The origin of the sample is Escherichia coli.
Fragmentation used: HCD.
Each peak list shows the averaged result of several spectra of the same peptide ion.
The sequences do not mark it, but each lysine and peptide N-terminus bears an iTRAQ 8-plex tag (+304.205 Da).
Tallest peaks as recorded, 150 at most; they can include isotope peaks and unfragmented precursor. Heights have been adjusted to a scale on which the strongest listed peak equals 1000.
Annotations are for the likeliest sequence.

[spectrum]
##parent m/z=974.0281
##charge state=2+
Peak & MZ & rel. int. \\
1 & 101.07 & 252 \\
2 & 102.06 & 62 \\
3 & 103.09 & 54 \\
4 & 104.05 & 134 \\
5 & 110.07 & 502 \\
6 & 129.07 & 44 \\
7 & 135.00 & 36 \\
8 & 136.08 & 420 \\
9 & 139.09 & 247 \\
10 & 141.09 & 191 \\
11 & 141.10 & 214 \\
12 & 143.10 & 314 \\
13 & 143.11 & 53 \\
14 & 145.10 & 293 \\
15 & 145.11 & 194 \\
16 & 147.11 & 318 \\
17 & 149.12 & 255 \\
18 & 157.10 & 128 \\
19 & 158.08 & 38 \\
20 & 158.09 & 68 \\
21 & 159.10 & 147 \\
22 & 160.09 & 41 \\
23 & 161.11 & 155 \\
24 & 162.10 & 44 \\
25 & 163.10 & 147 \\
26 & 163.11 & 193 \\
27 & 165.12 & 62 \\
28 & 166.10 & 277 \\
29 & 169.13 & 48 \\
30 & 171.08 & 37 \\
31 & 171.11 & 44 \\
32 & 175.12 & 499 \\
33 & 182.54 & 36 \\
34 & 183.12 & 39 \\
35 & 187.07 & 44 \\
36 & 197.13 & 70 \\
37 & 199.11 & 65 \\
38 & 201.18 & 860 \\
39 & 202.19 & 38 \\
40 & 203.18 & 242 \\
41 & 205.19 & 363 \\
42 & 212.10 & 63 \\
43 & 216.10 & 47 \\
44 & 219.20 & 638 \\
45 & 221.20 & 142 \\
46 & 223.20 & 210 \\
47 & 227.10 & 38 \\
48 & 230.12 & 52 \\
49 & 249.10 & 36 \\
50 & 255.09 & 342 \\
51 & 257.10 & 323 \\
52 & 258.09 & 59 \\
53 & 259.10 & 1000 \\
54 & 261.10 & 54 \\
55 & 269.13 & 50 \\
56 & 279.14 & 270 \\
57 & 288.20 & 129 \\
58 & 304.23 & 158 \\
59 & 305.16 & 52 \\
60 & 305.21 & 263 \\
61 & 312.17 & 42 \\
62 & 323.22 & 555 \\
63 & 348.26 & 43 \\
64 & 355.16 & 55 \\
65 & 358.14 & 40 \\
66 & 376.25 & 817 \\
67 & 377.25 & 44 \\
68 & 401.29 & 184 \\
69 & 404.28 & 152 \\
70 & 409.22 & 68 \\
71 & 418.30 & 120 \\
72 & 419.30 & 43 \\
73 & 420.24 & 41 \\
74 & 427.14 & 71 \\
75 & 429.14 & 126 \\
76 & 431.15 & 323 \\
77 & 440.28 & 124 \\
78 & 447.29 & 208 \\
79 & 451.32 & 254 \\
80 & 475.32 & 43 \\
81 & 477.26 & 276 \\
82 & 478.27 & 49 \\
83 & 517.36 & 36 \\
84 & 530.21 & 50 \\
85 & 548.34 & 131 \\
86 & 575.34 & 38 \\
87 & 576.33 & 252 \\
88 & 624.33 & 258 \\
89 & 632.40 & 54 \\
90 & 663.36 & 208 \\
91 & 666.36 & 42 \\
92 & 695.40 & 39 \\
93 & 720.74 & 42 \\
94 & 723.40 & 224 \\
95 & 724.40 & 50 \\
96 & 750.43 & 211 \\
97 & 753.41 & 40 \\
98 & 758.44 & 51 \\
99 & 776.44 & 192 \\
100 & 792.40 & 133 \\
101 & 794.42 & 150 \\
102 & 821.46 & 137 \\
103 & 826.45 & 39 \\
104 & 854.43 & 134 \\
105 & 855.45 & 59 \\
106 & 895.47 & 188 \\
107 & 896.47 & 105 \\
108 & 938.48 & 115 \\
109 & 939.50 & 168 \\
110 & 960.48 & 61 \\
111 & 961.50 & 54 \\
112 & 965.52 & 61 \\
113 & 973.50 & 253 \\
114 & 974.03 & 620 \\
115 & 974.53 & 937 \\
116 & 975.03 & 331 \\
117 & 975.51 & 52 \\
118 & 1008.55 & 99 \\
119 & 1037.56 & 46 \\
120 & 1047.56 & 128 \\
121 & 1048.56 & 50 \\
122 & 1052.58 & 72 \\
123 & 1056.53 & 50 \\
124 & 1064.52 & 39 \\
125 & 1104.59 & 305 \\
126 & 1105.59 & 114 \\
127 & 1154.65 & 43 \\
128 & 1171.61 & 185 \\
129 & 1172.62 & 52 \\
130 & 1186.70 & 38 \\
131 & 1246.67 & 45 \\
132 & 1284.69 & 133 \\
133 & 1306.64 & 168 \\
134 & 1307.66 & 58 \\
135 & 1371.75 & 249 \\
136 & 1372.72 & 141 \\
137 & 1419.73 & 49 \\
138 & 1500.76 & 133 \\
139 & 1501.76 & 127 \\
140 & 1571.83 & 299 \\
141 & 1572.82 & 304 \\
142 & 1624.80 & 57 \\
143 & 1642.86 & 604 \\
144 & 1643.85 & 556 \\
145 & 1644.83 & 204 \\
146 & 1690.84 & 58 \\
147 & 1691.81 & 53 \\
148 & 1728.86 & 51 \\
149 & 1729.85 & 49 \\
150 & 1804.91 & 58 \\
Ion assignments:
175.12	y1+
409.22	y3+
666.36	y6+
794.42	y7+
895.47	y8+
1008.55	y9+
1171.61	y10+
1284.69	y11+
1371.75	y12+
1500.76	y13+
1571.83	y14+
376.25	b1+
447.29	b2+
576.33	b3+
663.36	b4+
776.44	b5+
939.50	b6+
1052.58	b7+
158.09	y1-NH3+
305.16	y2-NH3+
758.44	b5-H2O+
348.26	a1+
548.34	a3+
965.52	prec-NH3++
974.03	prec++
101.07	immonium Q
102.06	immonium E
136.08	immonium Y
305.21	intact tag
377.25	b1+ isotope
896.47	y8+ isotope
974.53	prec++ isotope
975.03	prec++ 2nd isotope
1172.62	y10+ isotope
1501.76	y13+ isotope
1572.82	y14+ isotope
Sequence: AAESLYLTQSAVSFR
Conf.: firm
Elemental formula: C80[13C]7H139N22[15N]O27
Cleavages seen: 11 of 14